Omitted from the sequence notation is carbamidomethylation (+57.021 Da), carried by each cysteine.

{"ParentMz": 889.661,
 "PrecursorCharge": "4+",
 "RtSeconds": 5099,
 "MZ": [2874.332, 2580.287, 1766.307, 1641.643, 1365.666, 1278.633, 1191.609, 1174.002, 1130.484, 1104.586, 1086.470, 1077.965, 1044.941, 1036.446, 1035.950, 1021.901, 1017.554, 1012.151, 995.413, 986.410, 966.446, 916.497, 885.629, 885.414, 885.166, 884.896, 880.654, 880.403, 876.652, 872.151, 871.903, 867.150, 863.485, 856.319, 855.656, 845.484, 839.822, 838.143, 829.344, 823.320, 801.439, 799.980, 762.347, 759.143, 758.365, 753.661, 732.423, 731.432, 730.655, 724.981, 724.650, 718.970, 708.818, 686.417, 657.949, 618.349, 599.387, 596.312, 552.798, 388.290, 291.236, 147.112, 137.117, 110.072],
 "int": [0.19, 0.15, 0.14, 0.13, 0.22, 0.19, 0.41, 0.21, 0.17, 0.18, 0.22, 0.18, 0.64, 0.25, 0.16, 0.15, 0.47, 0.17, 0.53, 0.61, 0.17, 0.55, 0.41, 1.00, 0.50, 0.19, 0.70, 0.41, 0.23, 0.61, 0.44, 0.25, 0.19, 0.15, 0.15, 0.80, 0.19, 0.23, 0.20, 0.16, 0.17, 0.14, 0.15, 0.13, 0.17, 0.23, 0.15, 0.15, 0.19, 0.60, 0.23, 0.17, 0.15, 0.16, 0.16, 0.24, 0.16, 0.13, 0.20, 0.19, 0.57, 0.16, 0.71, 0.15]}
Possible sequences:
  EQHQHSDLDSNQTHSSGTVTSSSSTANIDDLKK selected as M+1 (0.90)
Modified residues: none
Elemental formula: C142H228N46O61
Matched intensity: 48%
Protein match: Cytoskeleton-associated protein 5 (CKAP5, Q14008)
Protein positions: 1990-2022
Taxon: Homo sapiens
Precursor neutral mass: 3554.615 Da (M+1 peak)
Peak labels:
mz,ion
110.072,imm. H
147.112,y1+
388.290,y3+
552.798,y10++
596.312,y11++
618.349,y5+
730.655,b20+++
731.432,y6+
829.344,b14++
845.484,y7+
884.896,p-H2O++++
885.166,p-NH3++++
885.414,p-NH3++++ iso1
916.497,y8+
986.410,b18-H2O++
995.413,b18++
1017.554,y9+
1035.950,b19-H2O++
1036.446,b19-NH3++
1044.941,b19++
1086.470,b20-H2O++
1104.586,y10+
1130.484,b21-NH3++
1174.002,b22-NH3++
1191.609,y11+
1278.633,y12+
1365.666,y13+

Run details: Material from Homo sapiens was analysed. The sample: strain: HCT116; material: cells; medium: SILAC RPMI 1640 with dialysed fetal bovine serum; method: triple SILAC, Q Exactive DDA Top12 proteome. Digestion of the proteins employed trypsin. Fragmentation | HCD.